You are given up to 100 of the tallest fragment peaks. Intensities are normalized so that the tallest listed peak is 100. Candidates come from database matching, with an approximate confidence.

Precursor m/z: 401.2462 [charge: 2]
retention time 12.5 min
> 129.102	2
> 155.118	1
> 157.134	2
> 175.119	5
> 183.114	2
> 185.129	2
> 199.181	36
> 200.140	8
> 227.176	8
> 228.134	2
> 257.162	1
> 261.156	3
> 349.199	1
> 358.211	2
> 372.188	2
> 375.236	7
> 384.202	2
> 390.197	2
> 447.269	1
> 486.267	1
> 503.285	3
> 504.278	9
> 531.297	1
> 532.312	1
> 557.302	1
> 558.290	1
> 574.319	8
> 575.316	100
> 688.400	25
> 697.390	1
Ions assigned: y1 +R = 175.119, y3 +TV = 375.236, y4 +E = 504.278, y5 +A = 575.316, y6 +I = 688.400, b2 +II = 227.176, y2-NH3 = 257.162, y3-NH3 = 358.211, y4-H2O = 486.267, y5-H2O = 557.302, y5-NH3 = 558.290, a2 = 199.181, int IA-CO = 157.134, int IA = 185.129
Assignment: IIAETVR (confidence 0.99)
Chemical formula: C35H64N10O11
Mass error: +2.8 ppm
Share of listed intensity explained: 83%
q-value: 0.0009
Precursor neutral mass: 800.478 Da
Order not shown by the fragments: T5-V6

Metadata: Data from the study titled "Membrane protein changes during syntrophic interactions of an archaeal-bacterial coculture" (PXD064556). Organisms in this study: Nitratidesulfovibrio vulgaris str. Hildenborough and Methanococcus maripaludis S2. Sample details: treatment: monoculture; material: whole cells; medium: CCMA medium, anaerobic, 37 °C; time: stationary phase. Cleaved with trypsin. Mass spectrometer Orbitrap Exploris 480, fragmentation HCD.